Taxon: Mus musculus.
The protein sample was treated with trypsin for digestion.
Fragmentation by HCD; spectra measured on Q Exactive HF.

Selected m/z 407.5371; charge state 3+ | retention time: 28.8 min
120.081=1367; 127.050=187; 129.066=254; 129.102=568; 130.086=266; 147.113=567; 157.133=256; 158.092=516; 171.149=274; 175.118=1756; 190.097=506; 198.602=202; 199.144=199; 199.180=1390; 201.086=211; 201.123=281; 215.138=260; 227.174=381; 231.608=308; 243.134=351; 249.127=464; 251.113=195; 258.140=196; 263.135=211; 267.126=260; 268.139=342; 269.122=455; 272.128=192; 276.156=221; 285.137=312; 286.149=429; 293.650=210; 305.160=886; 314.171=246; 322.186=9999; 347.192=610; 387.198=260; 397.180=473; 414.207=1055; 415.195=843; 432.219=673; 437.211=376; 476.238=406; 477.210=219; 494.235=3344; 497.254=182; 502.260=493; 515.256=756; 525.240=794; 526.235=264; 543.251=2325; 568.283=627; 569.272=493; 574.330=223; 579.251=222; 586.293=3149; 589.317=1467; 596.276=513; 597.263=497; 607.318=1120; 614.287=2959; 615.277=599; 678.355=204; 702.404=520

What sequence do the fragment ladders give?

At charge 3+, a precursor m/z of 407.5371 gives a neutral mass of 1219.589 Da.

y ladder from the C-terminus, baseline water + proton = 19.018:
y1 175.118: +156.100 = R
y2 322.186: +147.068 = F
y3 437.211: +115.025 = D
y4 494.235: +57.024 = G
y5 607.318: +113.083 = L/I
y6 678.355: +71.037 = A
Mass difference, last y ion to MH+: 542.24 = an unresolved gap

b series, N-terminal residue first, counted from a proton (1.007):
b2 286.149: +285.142 = a gap that may be E + R, or V + W (this step gives no order)
b3 415.195: +129.046 = E
b4 543.251: +128.056 = Q
b5 614.287: +71.036 = A

Putting the steps together: <gap 285.142>EQALGDFR. This is not a full sequence. Leu and Ile weigh the same, so both are written L.

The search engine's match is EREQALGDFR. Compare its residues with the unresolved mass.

Gap 285.142 -> ER (285.144)
Calculated mass 1219.595 Da; observed 1219.589 Da.

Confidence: 99%
Fragment matches: immonium F (120.081); y1-NH3 (158.092); y1 (175.118); b2-H2O (268.139); b2-NH3 (269.122); b4(2+) (272.128); b2 (286.149); y2-NH3 (305.160); y2 (322.186); a3 (387.198); b3-H2O (397.180); internal REQ (414.207); b3 (415.195); y3 (437.211); y4-NH3 (477.210); y4 (494.235); a4 (515.256); b4-H2O (525.240); b4 (543.251); a5 (586.293); b5-H2O (596.276); b5-NH3 (597.263); y5 (607.318); b5 (614.287); y6 (678.355)